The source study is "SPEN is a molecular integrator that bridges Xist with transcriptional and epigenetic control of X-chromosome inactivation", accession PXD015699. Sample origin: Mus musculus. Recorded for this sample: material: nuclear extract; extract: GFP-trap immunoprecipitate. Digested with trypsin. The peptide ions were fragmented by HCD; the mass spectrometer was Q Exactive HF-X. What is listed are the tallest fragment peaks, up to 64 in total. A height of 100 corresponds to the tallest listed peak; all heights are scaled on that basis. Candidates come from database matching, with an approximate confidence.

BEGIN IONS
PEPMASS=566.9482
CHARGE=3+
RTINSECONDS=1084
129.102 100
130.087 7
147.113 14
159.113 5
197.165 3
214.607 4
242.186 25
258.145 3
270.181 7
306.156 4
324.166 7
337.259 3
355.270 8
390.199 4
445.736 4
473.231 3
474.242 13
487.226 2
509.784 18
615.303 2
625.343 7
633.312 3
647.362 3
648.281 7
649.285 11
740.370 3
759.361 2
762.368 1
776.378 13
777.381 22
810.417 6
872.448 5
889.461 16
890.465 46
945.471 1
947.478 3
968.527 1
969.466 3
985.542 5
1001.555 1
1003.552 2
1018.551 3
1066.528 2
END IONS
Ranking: {"KEHTHPSAADGPQAPR": 0.90}
Modified residues: none | Molecular formula: C71H111N25O24 | Monoisotopic mass: 1697.8234 Da | Error: -0.4 ppm | Share of listed intensity explained: 5% | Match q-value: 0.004 | Protein match: Protein Shroom3 (Shroom3, Q9QXN0) | Protein's organism: Mus musculus | Observed mass: 1697.823 Da | Residues whose order the peaks leave open: K1-E2, H3-H5, P6-A9, G11-R16
Peaks accounted for:
  258.145 b2
  615.303 b5-H2O
  625.343 y6
  633.312 b5
  740.370 y7
  1066.528 y11
Probably co-isolated: LKIKEENEK (2+), giving y1 147.113, b2 242.186, b3 355.270, y3 390.199, y5 648.281, y6 776.378, y7 889.461